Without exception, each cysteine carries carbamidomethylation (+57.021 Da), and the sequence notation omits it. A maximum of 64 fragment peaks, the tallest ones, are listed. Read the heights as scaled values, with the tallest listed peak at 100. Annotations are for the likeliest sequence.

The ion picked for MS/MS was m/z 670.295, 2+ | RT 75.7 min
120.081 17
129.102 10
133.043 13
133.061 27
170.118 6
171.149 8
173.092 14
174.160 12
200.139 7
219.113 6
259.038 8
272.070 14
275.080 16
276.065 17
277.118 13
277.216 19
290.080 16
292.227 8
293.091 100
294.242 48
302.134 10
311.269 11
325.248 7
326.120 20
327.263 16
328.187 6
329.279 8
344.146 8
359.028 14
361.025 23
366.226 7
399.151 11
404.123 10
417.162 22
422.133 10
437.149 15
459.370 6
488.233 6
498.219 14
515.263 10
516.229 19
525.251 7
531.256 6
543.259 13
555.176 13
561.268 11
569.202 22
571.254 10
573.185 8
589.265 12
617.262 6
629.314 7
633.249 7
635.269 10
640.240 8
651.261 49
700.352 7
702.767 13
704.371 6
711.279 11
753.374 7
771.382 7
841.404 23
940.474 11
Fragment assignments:
y1 +N: 133.061
y2 +C: 293.091
y3 +E: 422.133
y4 +F: 569.202
y5 +A: 640.240
y6 +A: 711.279
b2 +TA: 173.092
b3 +E: 302.134
b4 +D: 417.162
b5 +V: 516.229
b6 +I: 629.314
b7 +A: 700.352
b8 +A: 771.382
y2-H2O: 275.080
y2-NH3: 276.065
y3-H2O: 404.123
b4-H2O: 399.151
b5-H2O: 498.219
b8-H2O: 753.374
a5: 488.233
DVI internal: 328.187
EDV internal: 344.146
FEC internal: 437.149
Imm-F: 120.081
Imm-C(cam): 133.043
Best hit: TAEDVIAAFECN (confident, 99%)
Mods: only the fixed ones
Monoisotopic mass: 1338.5762 Da
Source protein: Glyoxalase 3 (GLX3, Q5AF03)
Location: 225-236
Organism: Candida albicans
Measured neutral mass: 1338.575 Da
Order not shown by the fragments: T1-A2

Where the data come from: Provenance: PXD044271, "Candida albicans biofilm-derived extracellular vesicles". The sample derives from Candida albicans. Biofilm EVs (20 µg protein) lysed in SDS with sonication, TCA precipitated, SP3 bead cleanup, DTT/IAA, Trypsin/Lys-C digestion; nanoLC (PepMap C18) coupled to Q Exactive, data-dependent MS/MS, Mascot search against Swiss-Prot Fungi. Sample conditions: strain: SC5314; material: biofilm-derived extracellular vesicles; medium: RPMI 1640 with HEPES; time: 48 h biofilm growth. The peptides come from proteins digested with trypsin. Acquisition instrument: Q Exactive HF.